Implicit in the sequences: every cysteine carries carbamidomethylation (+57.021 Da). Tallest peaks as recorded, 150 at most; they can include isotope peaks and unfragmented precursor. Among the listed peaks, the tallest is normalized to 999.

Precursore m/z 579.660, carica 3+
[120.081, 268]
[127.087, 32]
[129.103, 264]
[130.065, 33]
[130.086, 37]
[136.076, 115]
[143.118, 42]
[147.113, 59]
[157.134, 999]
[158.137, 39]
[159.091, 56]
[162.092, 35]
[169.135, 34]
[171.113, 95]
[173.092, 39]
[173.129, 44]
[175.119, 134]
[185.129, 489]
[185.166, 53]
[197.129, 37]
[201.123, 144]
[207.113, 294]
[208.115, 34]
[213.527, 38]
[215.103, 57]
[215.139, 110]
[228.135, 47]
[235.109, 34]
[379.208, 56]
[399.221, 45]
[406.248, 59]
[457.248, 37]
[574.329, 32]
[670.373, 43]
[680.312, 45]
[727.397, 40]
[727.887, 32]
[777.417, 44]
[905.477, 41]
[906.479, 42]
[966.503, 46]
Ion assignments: 175.12 y1+, 457.25 y5+, 406.25 y8++, 727.40 y14++, 185.13 b2+, 399.22 b4+, 966.50 y10-NH3+, 157.13 a2+, 143.12 internal IG-CO, 169.14 internal VP-CO, 171.11 internal IG, 197.13 internal VP, 215.10 internal VD, 158.14 a2+ iso1
ID: ALVDIEIGDVRVPAGGR
ID confidence: uncertain
Close rivals: AIVDIEIGDVRVPAGGR, uncertain
Observed mass: 1735.958 Da

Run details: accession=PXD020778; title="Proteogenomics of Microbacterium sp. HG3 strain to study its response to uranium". Source organism: Microbacterium sp. The protease here was trypsin. Acquisition instrument: Q Exactive HF.